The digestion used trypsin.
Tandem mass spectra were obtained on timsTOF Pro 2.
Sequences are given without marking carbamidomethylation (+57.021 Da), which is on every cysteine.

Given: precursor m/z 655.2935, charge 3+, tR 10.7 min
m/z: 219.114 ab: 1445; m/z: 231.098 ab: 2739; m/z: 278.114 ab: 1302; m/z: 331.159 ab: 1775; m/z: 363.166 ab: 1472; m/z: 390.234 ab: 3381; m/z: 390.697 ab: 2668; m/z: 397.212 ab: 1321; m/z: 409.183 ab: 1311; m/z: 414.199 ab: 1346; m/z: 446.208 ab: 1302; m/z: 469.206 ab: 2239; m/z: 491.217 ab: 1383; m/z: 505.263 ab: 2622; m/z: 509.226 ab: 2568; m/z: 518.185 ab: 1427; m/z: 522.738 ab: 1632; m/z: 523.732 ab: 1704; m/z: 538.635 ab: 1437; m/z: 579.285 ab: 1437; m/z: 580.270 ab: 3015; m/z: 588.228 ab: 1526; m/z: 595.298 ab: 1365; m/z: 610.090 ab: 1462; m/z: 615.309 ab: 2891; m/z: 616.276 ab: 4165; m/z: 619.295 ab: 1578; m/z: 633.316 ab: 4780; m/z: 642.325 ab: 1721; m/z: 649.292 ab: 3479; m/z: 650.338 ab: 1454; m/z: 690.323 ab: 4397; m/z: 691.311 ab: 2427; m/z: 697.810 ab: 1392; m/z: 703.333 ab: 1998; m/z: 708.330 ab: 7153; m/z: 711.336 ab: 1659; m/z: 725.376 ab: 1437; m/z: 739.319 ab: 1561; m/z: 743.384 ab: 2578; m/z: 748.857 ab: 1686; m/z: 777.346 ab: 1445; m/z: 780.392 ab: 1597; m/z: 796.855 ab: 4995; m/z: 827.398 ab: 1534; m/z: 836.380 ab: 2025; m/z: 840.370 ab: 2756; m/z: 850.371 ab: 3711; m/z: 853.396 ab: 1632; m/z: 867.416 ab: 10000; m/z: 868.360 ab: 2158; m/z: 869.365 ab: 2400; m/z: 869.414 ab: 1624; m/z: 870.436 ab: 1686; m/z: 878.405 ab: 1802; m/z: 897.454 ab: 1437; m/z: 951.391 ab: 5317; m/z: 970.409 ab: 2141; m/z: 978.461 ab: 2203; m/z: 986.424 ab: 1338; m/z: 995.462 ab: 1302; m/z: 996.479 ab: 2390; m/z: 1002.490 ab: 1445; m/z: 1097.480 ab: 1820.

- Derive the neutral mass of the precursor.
  Using (m/z − 1.00728) × 3, the mass is 1962.859 Da.

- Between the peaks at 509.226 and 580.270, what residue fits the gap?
  The spacing of 71.044 matches alanine (A), whose residue mass is 71.037.

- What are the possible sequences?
  EELHAQCTQSFQDKDK
Est. probability: 0.99

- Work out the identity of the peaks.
  - a2, 231.098
- internal QSF, 363.166
- y3, 390.234
- y6++, 390.697
- b4-H2O, 491.217
- y4, 505.263
- b4, 509.226
- b5, 580.270
- y5-H2O, 615.309
- y5, 633.316
- p-H2O+++, 649.292
- b6-H2O, 690.323
- b6-NH3, 691.311
- b6, 708.330
- y6, 780.392
- y13++, 796.855
- y14++, 853.396
- y7, 867.416
- b7, 868.360
- b7 isotope, 869.365
- b8-H2O, 951.391
- y8-NH3, 978.461
- y8, 995.462
- b9, 1097.480

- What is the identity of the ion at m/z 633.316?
  m/z 633.316 corresponds to y5, i.e. the last 5 residues (QDKDK), charge 1+.

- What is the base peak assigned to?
  mz=867.416; ion=y7; description=the last 7 residues (SFQDKDK), charge 1+

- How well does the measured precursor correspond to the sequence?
  Computed m/z 655.2987, giving -7.9 ppm error.